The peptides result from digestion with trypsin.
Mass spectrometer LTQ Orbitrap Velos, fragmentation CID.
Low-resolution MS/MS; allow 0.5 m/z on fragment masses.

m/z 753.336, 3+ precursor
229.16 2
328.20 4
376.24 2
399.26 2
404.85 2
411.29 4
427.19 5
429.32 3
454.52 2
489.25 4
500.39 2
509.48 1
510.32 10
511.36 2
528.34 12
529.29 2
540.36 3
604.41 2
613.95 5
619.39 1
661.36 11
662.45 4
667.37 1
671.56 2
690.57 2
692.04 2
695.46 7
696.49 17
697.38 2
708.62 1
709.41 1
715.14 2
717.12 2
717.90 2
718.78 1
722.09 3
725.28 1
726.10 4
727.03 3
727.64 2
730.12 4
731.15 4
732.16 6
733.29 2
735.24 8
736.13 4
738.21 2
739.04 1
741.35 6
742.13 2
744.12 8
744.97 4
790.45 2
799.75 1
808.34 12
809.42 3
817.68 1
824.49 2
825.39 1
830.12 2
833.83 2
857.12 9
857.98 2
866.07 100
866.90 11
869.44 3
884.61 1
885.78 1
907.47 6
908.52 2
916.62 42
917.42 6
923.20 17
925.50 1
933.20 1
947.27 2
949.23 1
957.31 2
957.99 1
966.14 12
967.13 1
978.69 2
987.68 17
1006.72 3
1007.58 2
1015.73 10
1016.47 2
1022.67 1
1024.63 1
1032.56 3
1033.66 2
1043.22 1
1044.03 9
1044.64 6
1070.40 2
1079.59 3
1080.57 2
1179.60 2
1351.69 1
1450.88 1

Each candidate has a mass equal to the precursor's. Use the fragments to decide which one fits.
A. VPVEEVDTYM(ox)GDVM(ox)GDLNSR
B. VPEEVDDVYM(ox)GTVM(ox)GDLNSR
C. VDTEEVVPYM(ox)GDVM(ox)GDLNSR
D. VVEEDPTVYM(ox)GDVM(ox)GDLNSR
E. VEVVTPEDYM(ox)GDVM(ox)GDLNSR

VEVVTPEDYM(ox)GDVM(ox)GDLNSR, listed as E. b and y ions matched: 20 for A, 13 for B, 20 for C, 22 for D and 28 for E.

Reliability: almost certain
Fragment ions: 489.25 y4 | 604.41 y5 | 661.36 y6 | 808.34 y7 | 907.47 y8 | 1079.59 y10 | 540.36 y10++ | 613.95 y11++ | 695.46 y12++ | 866.07 y15++ | 916.62 y16++ | 966.14 y17++ | 1015.73 y18++ | 229.16 b2 | 328.20 b3 | 427.19 b4 | 528.34 b5 | 869.44 b8 | 1032.56 b9 | 1179.60 b10 | 857.12 y15-H2O++ | 510.32 b5-H2O | 511.36 b5-H2O M+1 | 529.29 b5 M+1 | 662.45 y6 M+1 | 809.42 y7 M+1 | 908.52 y8 M+1 | 1033.66 b9 M+1 | 1080.57 y10 M+1